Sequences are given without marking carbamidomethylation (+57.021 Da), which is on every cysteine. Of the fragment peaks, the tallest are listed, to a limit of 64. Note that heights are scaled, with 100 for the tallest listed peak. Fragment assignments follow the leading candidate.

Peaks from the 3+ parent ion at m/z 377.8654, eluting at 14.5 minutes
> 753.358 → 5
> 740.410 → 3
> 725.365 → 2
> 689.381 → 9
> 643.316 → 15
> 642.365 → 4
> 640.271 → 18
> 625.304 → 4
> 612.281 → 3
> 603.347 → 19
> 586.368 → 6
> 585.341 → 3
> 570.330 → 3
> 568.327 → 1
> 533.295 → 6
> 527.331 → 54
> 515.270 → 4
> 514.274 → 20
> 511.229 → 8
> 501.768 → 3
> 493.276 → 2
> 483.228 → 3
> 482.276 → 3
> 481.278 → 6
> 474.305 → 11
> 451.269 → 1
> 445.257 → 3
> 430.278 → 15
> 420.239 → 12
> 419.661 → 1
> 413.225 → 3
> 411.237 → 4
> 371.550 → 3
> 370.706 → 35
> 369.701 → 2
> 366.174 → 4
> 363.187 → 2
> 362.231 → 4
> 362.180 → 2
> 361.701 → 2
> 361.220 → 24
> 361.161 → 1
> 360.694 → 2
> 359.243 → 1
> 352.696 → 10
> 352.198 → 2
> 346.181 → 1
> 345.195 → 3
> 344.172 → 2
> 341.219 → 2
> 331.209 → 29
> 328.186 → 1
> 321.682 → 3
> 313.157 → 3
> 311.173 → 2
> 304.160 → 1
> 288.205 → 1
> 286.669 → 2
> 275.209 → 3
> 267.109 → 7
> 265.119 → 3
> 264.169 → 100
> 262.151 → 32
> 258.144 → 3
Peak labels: y2 262.15 | y3 361.22 | y4 474.31 | y5 603.35 | y6 740.41 | y6^2 370.71 | y7^2 420.24 | y8^2 501.77 | b4^2 265.12 | y5-H2O 585.34 | y6-H2O^2 361.70 | y7-H2O^2 411.24 | b4-H2O 511.23 | b5-H2O 640.27 | b6-H2O 753.36
Proposed sequence: EYVHELVSR (99%)
Mods: none | Calculated mass: 1130.5720 Da | Explained intensity: 33% | Cleavages seen: 7 of 8 | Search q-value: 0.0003 | Precursor neutral mass: 1130.574 Da | Termini: one end was not made by the enzyme

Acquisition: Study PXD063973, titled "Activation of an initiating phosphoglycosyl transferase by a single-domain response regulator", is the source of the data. Sample source (organism): Myxococcus xanthus DK 1622. The sample: strain: DK1622 background; material: cells. Proteolysis was carried out with trypsin. Run on Orbitrap Exploris 480, fragmented with HCD.